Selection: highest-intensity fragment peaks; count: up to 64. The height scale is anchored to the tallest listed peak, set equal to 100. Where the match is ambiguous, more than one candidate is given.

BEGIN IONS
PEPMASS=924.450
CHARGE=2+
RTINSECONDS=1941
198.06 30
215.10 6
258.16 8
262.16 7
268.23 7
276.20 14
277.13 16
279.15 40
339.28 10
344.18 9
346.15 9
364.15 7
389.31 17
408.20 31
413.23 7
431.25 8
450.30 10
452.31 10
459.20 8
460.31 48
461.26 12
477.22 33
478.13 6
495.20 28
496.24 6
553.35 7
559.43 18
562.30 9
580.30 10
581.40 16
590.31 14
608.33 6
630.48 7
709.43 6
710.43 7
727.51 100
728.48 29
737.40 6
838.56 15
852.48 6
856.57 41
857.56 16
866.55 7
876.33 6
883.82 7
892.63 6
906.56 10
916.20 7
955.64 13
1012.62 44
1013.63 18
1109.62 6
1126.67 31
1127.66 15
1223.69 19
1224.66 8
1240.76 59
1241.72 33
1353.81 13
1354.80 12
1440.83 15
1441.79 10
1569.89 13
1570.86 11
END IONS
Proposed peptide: MM(ox)ESINNGVEPAVALEK
How sure: more likely than not
Not ruled out: M(ox)MESINNGVEPAVALEK (less likely)
Observed mass: 1846.885 Da
Labelled peaks (first sequence): 258.16 y2-H2O, 262.16 b2-NH3, 276.20 y2, 279.15 b2, 389.31 y3, 408.20 b3, 460.31 y4, 461.26 y4 M+1, 477.22 b4-H2O, 478.13 b4-H2O M+1, 495.20 b4, 496.24 b4 M+1, 559.43 y5, 580.30 a5, 590.31 b5-H2O, 608.33 b5, 630.48 y6, 709.43 y7-H2O, 710.43 y7-NH3, 727.51 y7, 728.48 y7 M+1, 838.56 y8-H2O, 856.57 y8, 857.56 y8 M+1, 876.33 b8-NH3, 955.64 y9, 1012.62 y10, 1013.63 y10 M+1, 1109.62 y11-NH3, 1126.67 y11, 1127.66 y11 M+1, 1223.69 y12-NH3, 1224.66 y12-NH3 M+1, 1240.76 y12, 1241.72 y12 M+1, 1353.81 y13, 1354.80 y13 M+1, 1440.83 y14, 1441.79 y14 M+1, 1569.89 y15, 1570.86 y15 M+1

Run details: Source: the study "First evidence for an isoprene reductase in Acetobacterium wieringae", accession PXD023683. Pooled cell aggregates bead-beaten, 30 kDa filter washed, FASP with DTT/iodoacetamide and trypsin; nanoLC C18 30 min gradient, Orbitrap Fusion Lumos positive ESI data-dependent acquisition, label-free. The sample: organism: enrichment culture (Acetobacterium wieringae and Comamonas sp.); material: cells; medium: H2/bicarbonate minimal medium; treatment: isoprene; time: 10 days. Digest: trypsin. Which instrument and fragmentation? Orbitrap Fusion Lumos and HCD. Fragment m/z values are accurate only to about 0.5.